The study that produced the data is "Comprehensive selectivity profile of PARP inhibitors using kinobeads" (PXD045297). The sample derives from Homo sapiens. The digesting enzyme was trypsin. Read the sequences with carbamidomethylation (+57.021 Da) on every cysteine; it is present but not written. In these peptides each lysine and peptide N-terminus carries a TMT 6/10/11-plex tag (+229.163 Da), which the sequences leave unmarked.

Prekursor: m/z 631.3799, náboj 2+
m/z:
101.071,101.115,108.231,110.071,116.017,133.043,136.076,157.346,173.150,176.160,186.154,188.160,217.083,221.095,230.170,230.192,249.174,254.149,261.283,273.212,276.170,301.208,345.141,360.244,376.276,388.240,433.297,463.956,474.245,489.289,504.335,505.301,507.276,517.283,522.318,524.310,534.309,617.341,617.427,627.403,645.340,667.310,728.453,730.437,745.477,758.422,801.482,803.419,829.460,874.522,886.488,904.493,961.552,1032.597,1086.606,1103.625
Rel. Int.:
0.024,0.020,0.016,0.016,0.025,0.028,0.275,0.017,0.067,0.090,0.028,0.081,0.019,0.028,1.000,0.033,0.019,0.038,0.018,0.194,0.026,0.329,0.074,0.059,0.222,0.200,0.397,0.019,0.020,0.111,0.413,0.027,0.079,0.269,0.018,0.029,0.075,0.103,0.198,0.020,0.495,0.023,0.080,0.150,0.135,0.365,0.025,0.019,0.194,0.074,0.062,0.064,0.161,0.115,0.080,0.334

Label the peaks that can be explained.
ion	m/z
y1 +K	376.276
y2 +G	433.297
y3 +A	504.335
y5 +QL	745.477
y6 +E	874.522
y7 +S	961.552
b1 +A	301.208
b2 +S	388.240
b3 +E	517.283
b4 +Q	645.340
b5 +L	758.422
b6 +A	829.460
b7 +G	886.488
y5-NH3	728.453
a1	273.212
a2	360.244
a3	489.289
internal SE	217.083
internal SEQ	345.141
Imm-Q	101.071
whole tag	230.170

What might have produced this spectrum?
  ASEQLAGK (confident)